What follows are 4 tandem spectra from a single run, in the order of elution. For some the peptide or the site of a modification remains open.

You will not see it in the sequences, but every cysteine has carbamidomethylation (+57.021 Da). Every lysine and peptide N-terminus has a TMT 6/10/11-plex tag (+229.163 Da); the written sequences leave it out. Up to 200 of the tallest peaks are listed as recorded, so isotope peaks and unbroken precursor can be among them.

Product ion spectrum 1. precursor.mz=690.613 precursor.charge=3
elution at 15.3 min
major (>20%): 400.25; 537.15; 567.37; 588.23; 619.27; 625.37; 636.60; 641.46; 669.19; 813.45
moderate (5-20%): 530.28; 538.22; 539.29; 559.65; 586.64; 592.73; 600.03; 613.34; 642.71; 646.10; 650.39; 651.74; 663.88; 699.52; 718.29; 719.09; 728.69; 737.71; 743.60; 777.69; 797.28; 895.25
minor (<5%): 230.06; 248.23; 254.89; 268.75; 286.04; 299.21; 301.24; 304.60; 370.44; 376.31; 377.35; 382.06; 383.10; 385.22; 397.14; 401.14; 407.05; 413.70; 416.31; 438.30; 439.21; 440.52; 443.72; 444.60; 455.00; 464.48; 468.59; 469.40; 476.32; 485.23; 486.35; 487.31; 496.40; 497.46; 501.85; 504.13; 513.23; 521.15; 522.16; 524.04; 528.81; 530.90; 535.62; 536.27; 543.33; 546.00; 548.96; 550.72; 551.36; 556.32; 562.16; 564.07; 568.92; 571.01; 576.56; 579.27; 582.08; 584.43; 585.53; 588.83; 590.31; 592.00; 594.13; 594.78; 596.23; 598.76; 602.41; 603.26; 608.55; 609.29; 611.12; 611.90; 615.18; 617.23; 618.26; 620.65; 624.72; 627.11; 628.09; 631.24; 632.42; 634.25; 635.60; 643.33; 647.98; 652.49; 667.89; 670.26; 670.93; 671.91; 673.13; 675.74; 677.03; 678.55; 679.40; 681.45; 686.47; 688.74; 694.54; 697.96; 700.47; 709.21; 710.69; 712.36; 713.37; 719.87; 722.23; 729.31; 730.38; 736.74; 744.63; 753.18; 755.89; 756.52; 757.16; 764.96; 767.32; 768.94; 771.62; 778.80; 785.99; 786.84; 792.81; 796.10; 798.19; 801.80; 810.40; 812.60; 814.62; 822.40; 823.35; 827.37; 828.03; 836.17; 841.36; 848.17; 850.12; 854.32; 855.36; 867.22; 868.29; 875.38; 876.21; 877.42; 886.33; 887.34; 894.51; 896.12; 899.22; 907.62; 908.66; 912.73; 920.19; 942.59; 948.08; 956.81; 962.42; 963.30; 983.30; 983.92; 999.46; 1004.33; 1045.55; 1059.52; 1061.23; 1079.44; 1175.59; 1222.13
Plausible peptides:
1. S(+79.97)AS(+79.97)PYPSHSLSS(+79.97)PQR, probability 55%
2. S(+79.97)AS(+79.97)PYPSHSLS(+79.97)SPQR, probability 40%
Too few site-determining ions to place the modification firmly.
Neutral mass: 2068.817 Da
Interpreted peaks, taking the likeliest candidate: 400.25 y3 | 401.14 y3 M+1 | 469.40 y4-H3PO4 | 496.40 y8²⁺ | 537.15 b3-H3PO4 | 538.22 b3-H3PO4 M+1 | 539.29 y10-H3PO4²⁺ | 556.32 y5-H3PO4 | 567.37 y4 | 588.23 y10²⁺ | 600.03 b8-H2O²⁺ | 603.26 b9-H3PO4²⁺ | 718.29 y12²⁺ | 767.32 y6 | 797.28 b5-H3PO4 | 798.19 b5-H3PO4 M+1 | 854.32 y7 | 855.36 y7 M+1 | 895.25 b5 | 896.12 b5 M+1

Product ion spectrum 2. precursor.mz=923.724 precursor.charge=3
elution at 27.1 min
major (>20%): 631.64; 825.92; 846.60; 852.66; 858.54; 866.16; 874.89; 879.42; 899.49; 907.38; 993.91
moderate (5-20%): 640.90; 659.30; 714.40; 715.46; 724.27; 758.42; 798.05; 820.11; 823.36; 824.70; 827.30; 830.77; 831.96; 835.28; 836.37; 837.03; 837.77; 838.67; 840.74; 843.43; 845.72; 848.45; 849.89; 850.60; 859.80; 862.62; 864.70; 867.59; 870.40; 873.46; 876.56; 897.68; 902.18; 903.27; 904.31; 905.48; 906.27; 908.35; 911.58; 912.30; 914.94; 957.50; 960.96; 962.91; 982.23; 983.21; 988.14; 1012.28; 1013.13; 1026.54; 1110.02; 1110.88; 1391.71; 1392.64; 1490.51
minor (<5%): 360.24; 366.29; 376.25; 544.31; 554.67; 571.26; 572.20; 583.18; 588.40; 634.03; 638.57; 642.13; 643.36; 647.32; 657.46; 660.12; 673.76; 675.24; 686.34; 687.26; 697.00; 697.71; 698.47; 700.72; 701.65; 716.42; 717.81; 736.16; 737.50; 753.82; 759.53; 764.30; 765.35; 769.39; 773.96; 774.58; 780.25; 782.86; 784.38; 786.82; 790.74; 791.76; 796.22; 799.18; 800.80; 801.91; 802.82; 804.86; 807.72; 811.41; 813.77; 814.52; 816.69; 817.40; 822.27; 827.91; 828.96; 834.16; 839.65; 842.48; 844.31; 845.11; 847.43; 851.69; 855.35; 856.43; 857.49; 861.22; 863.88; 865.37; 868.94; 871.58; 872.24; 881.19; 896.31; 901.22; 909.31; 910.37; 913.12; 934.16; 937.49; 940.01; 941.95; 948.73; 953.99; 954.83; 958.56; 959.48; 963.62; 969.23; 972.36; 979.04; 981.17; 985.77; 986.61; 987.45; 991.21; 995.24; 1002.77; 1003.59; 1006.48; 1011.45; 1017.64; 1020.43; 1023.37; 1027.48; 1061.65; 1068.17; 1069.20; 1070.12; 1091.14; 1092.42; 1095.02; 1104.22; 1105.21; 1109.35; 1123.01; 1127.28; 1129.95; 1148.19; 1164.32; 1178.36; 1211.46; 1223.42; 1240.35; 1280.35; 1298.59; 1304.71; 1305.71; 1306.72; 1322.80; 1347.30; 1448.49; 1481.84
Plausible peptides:
1. ALSSAVQAS(+79.97)PTS(+79.97)PGGSPSS(+79.97)PSSGQR, probability 60%
2. something else, probability 40%
Neutral mass: 2768.150 Da
Interpreted peaks: 360.24 y3 | 640.90 y13²⁺ | 659.30 b5 | 660.12 b5 M+1 | 758.42 b6 | 759.53 b6 M+1 | 823.36 y16²⁺ | 957.50 b8 | 958.56 b8 M+1 | 982.23 y9 | 983.21 y9 M+1 | 1026.54 b9-H3PO4 | 1027.48 b9-H3PO4 M+1

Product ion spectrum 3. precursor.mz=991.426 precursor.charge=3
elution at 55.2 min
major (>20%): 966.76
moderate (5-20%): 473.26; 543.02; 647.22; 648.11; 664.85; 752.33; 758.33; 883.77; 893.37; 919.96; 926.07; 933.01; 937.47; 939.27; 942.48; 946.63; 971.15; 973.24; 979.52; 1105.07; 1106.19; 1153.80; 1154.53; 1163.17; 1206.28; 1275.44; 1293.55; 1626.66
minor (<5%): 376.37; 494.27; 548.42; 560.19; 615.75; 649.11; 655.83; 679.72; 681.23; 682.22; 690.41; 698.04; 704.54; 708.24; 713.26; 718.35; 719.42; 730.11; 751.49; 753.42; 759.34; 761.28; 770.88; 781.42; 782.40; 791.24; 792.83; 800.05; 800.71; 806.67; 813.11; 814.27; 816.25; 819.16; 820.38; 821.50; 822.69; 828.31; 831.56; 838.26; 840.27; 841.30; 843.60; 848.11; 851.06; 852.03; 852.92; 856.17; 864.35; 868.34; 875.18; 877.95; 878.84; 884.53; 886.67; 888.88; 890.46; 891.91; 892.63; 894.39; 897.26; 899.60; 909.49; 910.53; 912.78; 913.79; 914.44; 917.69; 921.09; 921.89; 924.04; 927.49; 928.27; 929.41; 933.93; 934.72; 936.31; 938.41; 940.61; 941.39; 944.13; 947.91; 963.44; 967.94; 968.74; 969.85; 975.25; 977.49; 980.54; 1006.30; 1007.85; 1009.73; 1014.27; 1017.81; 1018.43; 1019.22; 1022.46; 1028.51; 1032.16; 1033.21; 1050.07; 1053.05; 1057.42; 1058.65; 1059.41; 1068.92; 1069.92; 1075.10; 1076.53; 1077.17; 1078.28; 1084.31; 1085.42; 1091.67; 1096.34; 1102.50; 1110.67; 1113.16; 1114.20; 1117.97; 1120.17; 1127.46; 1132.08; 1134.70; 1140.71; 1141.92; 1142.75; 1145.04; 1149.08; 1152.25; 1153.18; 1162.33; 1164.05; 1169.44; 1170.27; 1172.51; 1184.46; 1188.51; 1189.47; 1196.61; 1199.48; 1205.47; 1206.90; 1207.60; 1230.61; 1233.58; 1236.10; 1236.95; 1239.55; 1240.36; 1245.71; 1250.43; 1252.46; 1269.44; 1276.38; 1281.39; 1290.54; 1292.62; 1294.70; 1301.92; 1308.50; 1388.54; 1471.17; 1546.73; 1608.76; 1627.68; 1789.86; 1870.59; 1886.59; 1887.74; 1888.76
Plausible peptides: unknown
Neutral mass: 2971.256 Da

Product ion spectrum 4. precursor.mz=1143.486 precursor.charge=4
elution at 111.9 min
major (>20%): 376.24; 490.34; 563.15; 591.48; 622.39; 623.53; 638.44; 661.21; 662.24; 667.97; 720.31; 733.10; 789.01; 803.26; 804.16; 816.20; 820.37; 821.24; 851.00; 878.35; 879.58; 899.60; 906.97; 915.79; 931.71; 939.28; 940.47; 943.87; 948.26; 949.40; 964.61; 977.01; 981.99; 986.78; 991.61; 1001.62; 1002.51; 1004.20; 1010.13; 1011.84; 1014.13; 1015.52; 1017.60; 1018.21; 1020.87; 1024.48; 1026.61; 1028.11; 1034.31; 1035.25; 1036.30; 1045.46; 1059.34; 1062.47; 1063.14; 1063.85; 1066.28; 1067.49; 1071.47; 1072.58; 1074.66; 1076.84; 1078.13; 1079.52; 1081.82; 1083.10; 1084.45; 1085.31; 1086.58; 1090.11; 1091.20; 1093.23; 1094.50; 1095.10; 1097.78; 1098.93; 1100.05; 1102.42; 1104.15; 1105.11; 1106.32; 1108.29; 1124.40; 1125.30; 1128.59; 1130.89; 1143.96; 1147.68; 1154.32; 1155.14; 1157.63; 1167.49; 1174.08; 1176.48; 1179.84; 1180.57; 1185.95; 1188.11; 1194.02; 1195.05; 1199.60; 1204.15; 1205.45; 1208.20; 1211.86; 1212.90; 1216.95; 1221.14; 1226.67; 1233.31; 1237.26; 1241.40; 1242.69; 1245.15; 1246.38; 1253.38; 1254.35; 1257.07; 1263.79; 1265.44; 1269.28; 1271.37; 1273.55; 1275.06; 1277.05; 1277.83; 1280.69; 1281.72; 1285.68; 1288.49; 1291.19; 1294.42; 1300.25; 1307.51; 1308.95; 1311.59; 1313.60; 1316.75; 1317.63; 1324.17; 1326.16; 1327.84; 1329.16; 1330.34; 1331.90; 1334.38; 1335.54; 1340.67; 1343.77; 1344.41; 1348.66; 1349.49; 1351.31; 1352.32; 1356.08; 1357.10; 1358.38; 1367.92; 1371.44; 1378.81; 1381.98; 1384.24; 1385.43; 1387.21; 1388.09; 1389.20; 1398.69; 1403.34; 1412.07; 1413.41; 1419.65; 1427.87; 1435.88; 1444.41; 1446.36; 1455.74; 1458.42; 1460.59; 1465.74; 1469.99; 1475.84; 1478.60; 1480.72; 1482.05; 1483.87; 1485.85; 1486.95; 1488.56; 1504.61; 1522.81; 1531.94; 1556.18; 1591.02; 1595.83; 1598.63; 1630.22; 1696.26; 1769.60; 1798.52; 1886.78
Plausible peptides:
1. SQSEESASAFSADDLMSIDLAEQMANDS(+79.97)DDS(+79.97)ISAATNK as its M+1 isotope, probability 20%
2. SQSEESASAFSADDLMS(+79.97)IDLAEQMANDSDDS(+79.97)ISAATNK as its M+1 isotope, probability 5%
3. SQSEESASAFSADDLMS(+79.97)IDLAEQMANDS(+79.97)DDSISAATNK as its M+1 isotope, probability 5%
4. SQSEESASAFSADDLMSIDLAEQMAN(+0.98)DS(+79.97)DDS(+79.97)ISAATNK, probability 5%
5. something else, probability 65%
Neutral mass: 4569.915 Da (M+1 peak)
Interpreted peaks, taking the likeliest candidate: 376.24 y1 | 661.21 b4 | 662.24 y4 | 803.26 y6-NH3 | 820.37 y6 | 821.24 y6 M+1 | 948.26 b7 | 949.40 b7 M+1 | 1035.25 b8 | 1036.30 b8 M+1 | 1157.63 b20²⁺ | 1253.38 b10 | 1330.34 y10 | 1387.21 b24²⁺ | 1522.81 y25²⁺

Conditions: Sample: Homo sapiens. The sample: strain: HEK293T; material: cells; extract: phosphopeptide enrichment (Fe-NTA); fraction: 4. The protein sample was treated with trypsin for digestion. Spectra from Orbitrap Fusion Lumos, fragmentation method CID. Fragment tolerance: 0.5 m/z.